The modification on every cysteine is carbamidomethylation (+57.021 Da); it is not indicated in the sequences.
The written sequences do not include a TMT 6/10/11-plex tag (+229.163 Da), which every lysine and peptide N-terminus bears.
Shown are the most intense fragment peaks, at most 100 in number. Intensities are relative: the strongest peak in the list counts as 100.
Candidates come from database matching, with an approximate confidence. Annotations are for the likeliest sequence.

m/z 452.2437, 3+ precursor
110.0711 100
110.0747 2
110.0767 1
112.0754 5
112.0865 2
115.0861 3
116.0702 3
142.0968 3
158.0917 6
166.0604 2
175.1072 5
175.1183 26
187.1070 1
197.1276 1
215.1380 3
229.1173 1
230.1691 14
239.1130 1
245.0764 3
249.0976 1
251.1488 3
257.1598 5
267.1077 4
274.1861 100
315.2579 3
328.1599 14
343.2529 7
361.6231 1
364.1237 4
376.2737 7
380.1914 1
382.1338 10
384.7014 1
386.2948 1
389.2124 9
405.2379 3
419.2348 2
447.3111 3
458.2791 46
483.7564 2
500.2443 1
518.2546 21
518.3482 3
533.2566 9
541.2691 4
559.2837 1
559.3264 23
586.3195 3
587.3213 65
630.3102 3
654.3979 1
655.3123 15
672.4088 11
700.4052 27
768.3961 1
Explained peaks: imm. H (110.0711), imm. R-NH3 (112.0865), y1-NH3 (158.0917), y1 (175.1183), intact tag (230.1691), internal HE-CO (239.1130), internal N(+0.98)E (245.0764), internal HE-H2O (249.0976), internal LH (251.1488), y2-NH3 (257.1598), internal HE (267.1077), y2 (274.1861), a1 (315.2579), y5(2+) (328.1599), b1 (343.2529), internal HED-H2O (364.1237), internal ELH (380.1914), internal HED (382.1338), y6(2+) (384.7014), y3 (389.2124), b5(2+) (419.2348), b2 (458.2791), b6(2+) (483.7564), y4-H2O (500.2443), y4 (518.2546), b7(2+) (541.2691), a3 (559.3264), b3 (587.3213), y5 (655.3123), a4 (672.4088), b4 (700.4052), y6 (768.3961)
Best match: LN(+0.98)ELHEDVR
Assignment confidence: 99%
Monoisotopic mass: 1353.7091 Da; Error: +0.1 ppm; Intensity explained: 89%; Bond coverage: 8 of 8; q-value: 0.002; Precursor neutral mass: 1353.709 Da; Residues whose order the peaks leave open: none

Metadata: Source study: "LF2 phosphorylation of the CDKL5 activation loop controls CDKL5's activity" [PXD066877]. Species: Chlamydomonas reinhardtii. Conditions of this sample: method: TMT 6-plex, Q Exactive Plus. Enzymatic digestion was performed using trypsin. Spectra were acquired by HCD fragmentation.